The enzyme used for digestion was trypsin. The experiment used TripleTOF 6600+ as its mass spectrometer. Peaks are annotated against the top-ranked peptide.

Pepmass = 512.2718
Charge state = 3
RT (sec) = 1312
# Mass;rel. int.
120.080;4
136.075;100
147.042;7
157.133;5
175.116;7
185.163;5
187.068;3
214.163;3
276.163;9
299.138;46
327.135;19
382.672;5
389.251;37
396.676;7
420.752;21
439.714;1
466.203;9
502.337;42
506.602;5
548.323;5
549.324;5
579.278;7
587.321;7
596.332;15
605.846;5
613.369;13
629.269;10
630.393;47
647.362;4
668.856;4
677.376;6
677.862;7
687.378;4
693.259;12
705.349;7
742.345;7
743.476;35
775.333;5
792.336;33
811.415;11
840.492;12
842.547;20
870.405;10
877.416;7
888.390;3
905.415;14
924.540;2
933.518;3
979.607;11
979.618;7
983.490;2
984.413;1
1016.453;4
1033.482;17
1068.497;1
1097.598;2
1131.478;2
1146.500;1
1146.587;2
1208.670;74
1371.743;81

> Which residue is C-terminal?
R, arginine.

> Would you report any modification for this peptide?
None to report.

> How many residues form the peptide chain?
Peptide length = 12 residues.

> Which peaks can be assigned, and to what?
175.12 -> y1; 276.16 -> y2; 389.25 -> y3; 502.34 -> y4; 630.39 -> y5; 743.48 -> y6; 842.55 -> y7; 979.61 -> y8; 1208.67 -> y10; 1371.74 -> y11; 327.14 -> b2; 693.26 -> b5; 792.34 -> b6; 396.68 -> b6^2; 905.42 -> b7; 1033.48 -> b8; 613.37 -> y5-NH3; 596.33 -> y10-NH3^2; 677.38 -> y11-H2O^2; 677.86 -> y11-NH3^2; 888.39 -> b7-NH3; 1016.45 -> b8-NH3; 299.14 -> a2; 877.42 -> a7; 506.60 -> prec-NH3^3; 466.20 -> internal NDHV; 136.08 -> imm. Y

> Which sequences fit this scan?
YYNDHVIQLITR
Conf.: almost certain

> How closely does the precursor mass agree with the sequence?
That is an error of -0.3 ppm, since the calculated m/z is 512.2719.

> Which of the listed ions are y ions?
y1, y2, y3, y4, y5, y6, y7, y8, y10 and y11.

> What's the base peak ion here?
The signal at m/z 136.075 is annotated imm. Y: the immonium ion of tyrosine.

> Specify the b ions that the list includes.
b2, b5, b6, b7 and b8.